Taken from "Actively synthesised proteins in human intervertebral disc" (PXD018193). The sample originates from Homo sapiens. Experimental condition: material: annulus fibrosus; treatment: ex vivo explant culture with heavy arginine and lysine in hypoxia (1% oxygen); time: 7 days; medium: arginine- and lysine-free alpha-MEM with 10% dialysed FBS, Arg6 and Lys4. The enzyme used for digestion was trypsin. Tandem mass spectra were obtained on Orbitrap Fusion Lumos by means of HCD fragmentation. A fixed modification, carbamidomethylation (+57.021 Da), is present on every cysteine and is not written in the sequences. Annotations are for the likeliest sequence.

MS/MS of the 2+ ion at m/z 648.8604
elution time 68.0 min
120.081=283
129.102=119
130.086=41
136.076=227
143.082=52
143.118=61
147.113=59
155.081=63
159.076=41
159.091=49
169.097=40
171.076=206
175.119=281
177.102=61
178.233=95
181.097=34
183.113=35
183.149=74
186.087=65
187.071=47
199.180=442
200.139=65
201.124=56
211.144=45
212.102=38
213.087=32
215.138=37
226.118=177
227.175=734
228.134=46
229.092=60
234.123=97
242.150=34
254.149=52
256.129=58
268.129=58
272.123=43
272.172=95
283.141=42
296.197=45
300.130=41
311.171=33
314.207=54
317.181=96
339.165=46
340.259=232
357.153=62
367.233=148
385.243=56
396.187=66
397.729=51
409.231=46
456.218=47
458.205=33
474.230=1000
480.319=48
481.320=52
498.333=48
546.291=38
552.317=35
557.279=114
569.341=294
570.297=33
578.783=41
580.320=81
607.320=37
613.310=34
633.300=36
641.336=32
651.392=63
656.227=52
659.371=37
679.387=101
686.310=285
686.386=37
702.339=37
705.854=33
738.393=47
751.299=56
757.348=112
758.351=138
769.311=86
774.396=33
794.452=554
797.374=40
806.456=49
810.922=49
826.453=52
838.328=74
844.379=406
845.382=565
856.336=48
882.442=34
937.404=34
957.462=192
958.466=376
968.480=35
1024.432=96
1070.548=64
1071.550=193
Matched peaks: y1 = 175.119; a2 = 199.180; b2 = 227.175; SAP internal = 256.129; IIS-H2O internal = 296.197; IIS internal = 314.207; b3 = 340.259; IISA internal = 385.243; y4-H2O = 456.218; y4 = 474.230; y6 = 686.310; y7 = 757.348; y8 = 844.379; y9 = 957.462; y10 = 1070.548
Rank 1: LLIISAPDPSN[Deamidated]R [95%]
Formula: C57H97N15O19
Calculated mass: 1295.7085 Da
Precursor error: -1.7 ppm
Backbone bonds with an ion: 7 of 11
Source protein: Sushi repeat-containing protein SRPX2 (SRPX2, O60687)
Observed mass: 1295.706 Da
Residues the ladder does not order: P7-D8, P9-N11